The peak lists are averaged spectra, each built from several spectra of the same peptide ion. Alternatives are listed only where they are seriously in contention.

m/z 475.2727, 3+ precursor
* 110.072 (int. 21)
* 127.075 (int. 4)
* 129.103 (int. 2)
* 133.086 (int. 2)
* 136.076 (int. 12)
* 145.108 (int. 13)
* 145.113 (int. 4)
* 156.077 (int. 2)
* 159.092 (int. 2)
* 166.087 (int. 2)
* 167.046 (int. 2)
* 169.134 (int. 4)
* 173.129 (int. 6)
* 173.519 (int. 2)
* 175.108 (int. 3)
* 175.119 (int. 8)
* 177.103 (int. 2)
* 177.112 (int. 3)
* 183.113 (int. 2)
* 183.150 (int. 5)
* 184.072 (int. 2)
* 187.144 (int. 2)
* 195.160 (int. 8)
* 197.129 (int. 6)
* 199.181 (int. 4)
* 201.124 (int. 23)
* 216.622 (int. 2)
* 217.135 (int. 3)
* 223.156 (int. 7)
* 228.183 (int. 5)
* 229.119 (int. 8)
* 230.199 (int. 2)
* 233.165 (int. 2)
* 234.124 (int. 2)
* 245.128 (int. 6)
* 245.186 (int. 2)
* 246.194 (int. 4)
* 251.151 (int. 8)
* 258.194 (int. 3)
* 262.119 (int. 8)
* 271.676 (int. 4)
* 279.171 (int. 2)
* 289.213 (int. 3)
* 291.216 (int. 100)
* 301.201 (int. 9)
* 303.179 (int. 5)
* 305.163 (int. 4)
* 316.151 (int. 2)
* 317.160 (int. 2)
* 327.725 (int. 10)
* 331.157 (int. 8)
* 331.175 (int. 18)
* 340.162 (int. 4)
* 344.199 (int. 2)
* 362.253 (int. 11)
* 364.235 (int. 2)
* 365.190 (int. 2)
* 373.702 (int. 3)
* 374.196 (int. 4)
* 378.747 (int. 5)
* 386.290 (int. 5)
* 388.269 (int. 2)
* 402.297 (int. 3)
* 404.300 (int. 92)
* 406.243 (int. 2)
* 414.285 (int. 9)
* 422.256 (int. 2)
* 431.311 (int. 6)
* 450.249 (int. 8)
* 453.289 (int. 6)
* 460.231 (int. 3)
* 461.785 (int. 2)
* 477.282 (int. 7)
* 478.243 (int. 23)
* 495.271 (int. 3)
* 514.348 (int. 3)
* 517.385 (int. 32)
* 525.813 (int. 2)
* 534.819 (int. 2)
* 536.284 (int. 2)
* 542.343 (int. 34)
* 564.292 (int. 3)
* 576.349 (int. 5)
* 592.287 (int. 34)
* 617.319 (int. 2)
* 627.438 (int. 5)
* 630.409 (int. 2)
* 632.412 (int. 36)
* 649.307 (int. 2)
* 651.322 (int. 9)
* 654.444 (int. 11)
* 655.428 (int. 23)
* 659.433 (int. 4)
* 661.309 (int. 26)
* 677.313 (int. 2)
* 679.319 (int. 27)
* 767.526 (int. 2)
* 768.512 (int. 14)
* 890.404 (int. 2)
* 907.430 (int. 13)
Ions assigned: 291.22 y1, 404.30 y2, 632.41 y4, 592.29 b4, 517.39 y3, 679.32 b5, 661.31 b5-H2O, 478.24 b3, 201.12 internal SI, 331.18 b2, 145.11 cleaved tag, 907.43 b7, 651.32 a5, 229.12 internal ID, 450.25 a3, 262.12 internal FN, 173.13 internal SI-CO, 303.18 a2, 386.29 y2-H2O, 564.29 a4, 460.23 b3-H2O, 890.40 b7-NH3, 183.11 internal SI-H2O, 234.12 internal FN-CO, 316.15 internal SID
Top candidate: (+144.10)-GEFNSIDILK(+144.10) (99%)
Modifications: an iTRAQ 4-plex tag on the N-terminus and an iTRAQ 4-plex tag on K10
Calculated monoisotopic mass: 1422.7962 Da
Matched intensity: 57%

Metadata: Species: Plasmodium falciparum. For these spectra the fragmentation method was HCD.